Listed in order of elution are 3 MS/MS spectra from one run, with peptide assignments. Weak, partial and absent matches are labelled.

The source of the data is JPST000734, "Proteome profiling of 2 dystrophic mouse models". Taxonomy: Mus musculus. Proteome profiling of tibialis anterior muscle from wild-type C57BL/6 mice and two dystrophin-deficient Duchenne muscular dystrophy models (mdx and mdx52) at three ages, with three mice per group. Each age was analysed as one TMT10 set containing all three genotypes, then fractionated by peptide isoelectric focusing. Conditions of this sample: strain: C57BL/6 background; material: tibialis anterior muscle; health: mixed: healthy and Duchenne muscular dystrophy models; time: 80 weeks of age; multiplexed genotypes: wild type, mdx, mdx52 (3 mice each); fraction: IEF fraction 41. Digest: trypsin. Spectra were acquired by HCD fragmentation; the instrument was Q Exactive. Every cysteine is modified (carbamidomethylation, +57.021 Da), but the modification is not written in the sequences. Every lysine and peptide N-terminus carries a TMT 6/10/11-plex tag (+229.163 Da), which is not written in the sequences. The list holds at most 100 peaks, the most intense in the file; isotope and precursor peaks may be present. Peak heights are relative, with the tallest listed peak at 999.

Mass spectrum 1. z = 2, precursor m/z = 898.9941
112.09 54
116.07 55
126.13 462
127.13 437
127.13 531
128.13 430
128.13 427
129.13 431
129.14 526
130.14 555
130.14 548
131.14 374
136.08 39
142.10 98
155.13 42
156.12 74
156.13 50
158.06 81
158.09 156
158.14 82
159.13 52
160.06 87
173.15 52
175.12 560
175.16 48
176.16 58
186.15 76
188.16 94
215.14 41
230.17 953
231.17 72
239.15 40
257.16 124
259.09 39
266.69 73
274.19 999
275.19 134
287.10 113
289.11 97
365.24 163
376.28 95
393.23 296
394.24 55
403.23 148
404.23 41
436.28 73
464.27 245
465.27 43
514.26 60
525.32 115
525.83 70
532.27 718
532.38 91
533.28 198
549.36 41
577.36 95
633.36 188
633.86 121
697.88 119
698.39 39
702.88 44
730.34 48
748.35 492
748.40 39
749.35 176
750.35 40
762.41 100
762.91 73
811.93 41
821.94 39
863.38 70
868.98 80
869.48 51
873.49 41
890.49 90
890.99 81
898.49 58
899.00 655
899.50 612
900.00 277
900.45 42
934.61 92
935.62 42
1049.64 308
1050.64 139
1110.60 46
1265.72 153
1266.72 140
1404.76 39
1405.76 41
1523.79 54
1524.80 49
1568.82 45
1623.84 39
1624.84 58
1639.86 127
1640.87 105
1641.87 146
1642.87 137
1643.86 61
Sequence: YALKDTDEEVR
Confidence in the match: almost certain, 99%
Next best: none close
Calculated mass: 1795.9722 Da
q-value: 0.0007
Taxon: Mus musculus
Precursor neutral mass: 1795.974 Da
Peaks accounted for: 175.12: y1+; 274.19: y2+; 403.23: y3+; 532.27: y4+; 748.35: y6+; 863.38: y7+; 1404.76: y10+; 702.88: y10++; 393.23: b1+; 464.27: b2+; 577.36: b3+; 934.61: b4+; 1049.64: b5+; 525.32: b5++; 1265.72: b7+; 633.36: b7++; 697.88: b8++; 1523.79: b9+; 762.41: b9++; 811.93: b10++; 158.09: y1-NH3+; 257.16: y2-NH3+; 514.26: y4-H2O+; 730.34: y6-H2O+; 365.24: a1+; 436.28: a2+; 549.36: a3+; 899.00: precursor++; 259.09: int EE; 112.09: immonium R-NH3; 136.08: immonium Y; 230.17: whole tag; 126.13: tag reporter; 127.13: tag reporter; 127.13: tag reporter; 128.13: tag reporter; 128.13: tag reporter; 129.13: tag reporter; 129.14: tag reporter; 130.14: tag reporter; 130.14: tag reporter; 131.14: tag reporter; 231.17: whole tag isotope; 275.19: y2+ isotope; 394.24: b1+ isotope; 404.23: y3+ isotope; 465.27: b2+ isotope; 525.83: b5++ isotope; 533.28: y4+ isotope; 633.86: b7++ isotope; 698.39: b8++ isotope; 749.35: y6+ isotope; 750.35: y6+ 2nd isotope; 762.91: b9++ isotope; 899.50: precursor++ isotope; 900.00: precursor++ 2nd isotope; 935.62: b4+ isotope; 1050.64: b5+ isotope; 1266.72: b7+ isotope; 1405.76: y10+ isotope; 1524.80: b9+ isotope

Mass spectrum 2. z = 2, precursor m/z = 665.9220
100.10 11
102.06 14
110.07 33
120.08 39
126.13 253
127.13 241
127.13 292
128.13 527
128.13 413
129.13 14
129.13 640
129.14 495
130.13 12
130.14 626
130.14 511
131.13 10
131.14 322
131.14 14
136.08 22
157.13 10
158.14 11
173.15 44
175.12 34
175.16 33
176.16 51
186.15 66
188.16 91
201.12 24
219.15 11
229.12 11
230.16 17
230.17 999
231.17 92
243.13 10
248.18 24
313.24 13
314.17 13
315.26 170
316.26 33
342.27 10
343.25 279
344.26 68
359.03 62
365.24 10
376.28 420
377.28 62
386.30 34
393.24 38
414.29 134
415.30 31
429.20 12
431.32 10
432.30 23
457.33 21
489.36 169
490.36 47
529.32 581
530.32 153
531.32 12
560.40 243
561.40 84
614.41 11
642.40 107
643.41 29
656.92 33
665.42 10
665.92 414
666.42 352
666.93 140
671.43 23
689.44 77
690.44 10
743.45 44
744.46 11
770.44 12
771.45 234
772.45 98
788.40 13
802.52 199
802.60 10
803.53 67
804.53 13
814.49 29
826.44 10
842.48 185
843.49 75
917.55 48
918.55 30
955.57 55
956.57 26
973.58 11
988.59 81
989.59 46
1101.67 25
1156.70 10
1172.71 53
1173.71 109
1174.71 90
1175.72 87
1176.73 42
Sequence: LADLEALK
Confidence in the match: about even, 50%
Next best: IADIEALK (about even, 50%)
Precursor neutral mass: 1329.829 Da
Peaks accounted for (top candidate): 376.28: y1+; 489.36: y2+; 560.40: y3+; 689.44: y4+; 802.52: y5+; 917.55: y6+; 988.59: y7+; 343.25: b1+; 414.29: b2+; 529.32: b3+; 642.40: b4+; 771.45: b5+; 842.48: b6+; 955.57: b7+; 671.43: y4-H2O+; 315.26: a1+; 386.30: a2+; 614.41: a4+; 743.45: a5+; 814.49: a6+; 656.92: precursor-H2O++; 665.92: precursor++; 201.12: int DL-CO; 229.12: int DL; 243.13: int LE; 314.17: int LEA; 429.20: int ADLE; 102.06: immonium E; 230.17: whole tag; 126.13: tag reporter; 127.13: tag reporter; 127.13: tag reporter; 128.13: tag reporter; 128.13: tag reporter; 129.13: tag reporter; 129.13: tag reporter; 129.14: tag reporter; 130.13: tag reporter; 130.14: tag reporter; 130.14: tag reporter; 131.13: tag reporter; 131.14: tag reporter; 131.14: tag reporter; 231.17: whole tag isotope; 316.26: a1+ isotope; 344.26: b1+ isotope; 377.28: y1+ isotope; 415.30: b2+ isotope; 490.36: y2+ isotope; 530.32: b3+ isotope; 531.32: b3+ 2nd isotope; 561.40: y3+ isotope; 643.41: b4+ isotope; 666.42: precursor++ isotope; 666.93: precursor++ 2nd isotope; 690.44: y4+ isotope; 744.46: a5+ isotope; 772.45: b5+ isotope; 803.53: y5+ isotope; 804.53: y5+ 2nd isotope; 843.49: b6+ isotope; 918.55: y6+ isotope; 956.57: b7+ isotope; 989.59: y7+ isotope

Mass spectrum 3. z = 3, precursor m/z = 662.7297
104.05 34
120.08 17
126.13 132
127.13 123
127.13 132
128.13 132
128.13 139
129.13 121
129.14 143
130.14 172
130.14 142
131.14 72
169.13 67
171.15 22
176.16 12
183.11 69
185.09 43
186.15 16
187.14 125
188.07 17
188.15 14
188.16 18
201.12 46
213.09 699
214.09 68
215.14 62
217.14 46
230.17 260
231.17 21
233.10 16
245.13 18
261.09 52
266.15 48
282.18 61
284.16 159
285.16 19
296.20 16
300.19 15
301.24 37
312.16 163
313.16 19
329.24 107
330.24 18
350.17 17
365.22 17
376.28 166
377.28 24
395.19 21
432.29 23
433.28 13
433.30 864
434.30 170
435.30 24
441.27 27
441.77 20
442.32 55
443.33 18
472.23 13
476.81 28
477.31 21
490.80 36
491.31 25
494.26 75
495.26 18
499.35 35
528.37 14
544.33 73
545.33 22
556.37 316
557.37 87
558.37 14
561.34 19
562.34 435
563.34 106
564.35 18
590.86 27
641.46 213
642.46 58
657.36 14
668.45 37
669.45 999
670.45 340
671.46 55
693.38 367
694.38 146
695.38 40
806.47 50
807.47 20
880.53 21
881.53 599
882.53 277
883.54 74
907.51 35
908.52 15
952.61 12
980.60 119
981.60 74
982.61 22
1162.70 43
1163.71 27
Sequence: VIGGLPDVVTIMEGK
Confidence in the match: almost certain, 99%
Next best: none close
Calculated mass: 1985.1637 Da
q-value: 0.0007
Taxon: Mus musculus
Precursor neutral mass: 1985.167 Da
Peaks accounted for: 376.28: y1+; 433.30: y2+; 562.34: y3+; 693.38: y4+; 806.47: y5+; 907.51: y6+; 329.24: b1+; 442.32: b2+; 499.35: b3+; 556.37: b4+; 669.45: b5+; 881.53: b7+; 980.60: b8+; 544.33: y3-H2O+; 1162.70: b10-H2O+; 301.24: a1+; 528.37: a4+; 641.46: a5+; 952.61: a8+; 183.11: int VT-H2O; 185.09: int PD-CO; 187.14: int TI-CO; 201.12: int VT; 213.09: int PD; 215.14: int TI; 217.14: int IM-CO; 233.10: int ME-CO; 245.13: int IM; 261.09: int ME; 282.18: int VVT-H2O; 300.19: int VVT; 312.16: int PDV; 104.05: immonium M; 230.17: whole tag; 126.13: tag reporter; 127.13: tag reporter; 127.13: tag reporter; 128.13: tag reporter; 128.13: tag reporter; 129.13: tag reporter; 129.14: tag reporter; 130.14: tag reporter; 130.14: tag reporter; 131.14: tag reporter; 188.15: int TI-CO isotope; 214.09: int PD isotope; 231.17: whole tag isotope; 313.16: int PDV isotope; 330.24: b1+ isotope; 377.28: y1+ isotope; 434.30: y2+ isotope; 435.30: y2+ 2nd isotope; 443.33: b2+ isotope; 545.33: y3-H2O+ isotope; 557.37: b4+ isotope; 558.37: b4+ 2nd isotope; 563.34: y3+ isotope; 564.35: y3+ 2nd isotope; 642.46: a5+ isotope; 670.45: b5+ isotope; 671.46: b5+ 2nd isotope; 694.38: y4+ isotope; 695.38: y4+ 2nd isotope; 807.47: y5+ isotope; 882.53: b7+ isotope; 883.54: b7+ 2nd isotope; 908.52: y6+ isotope; 981.60: b8+ isotope; 982.61: b8+ 2nd isotope; 1163.71: b10-H2O+ isotope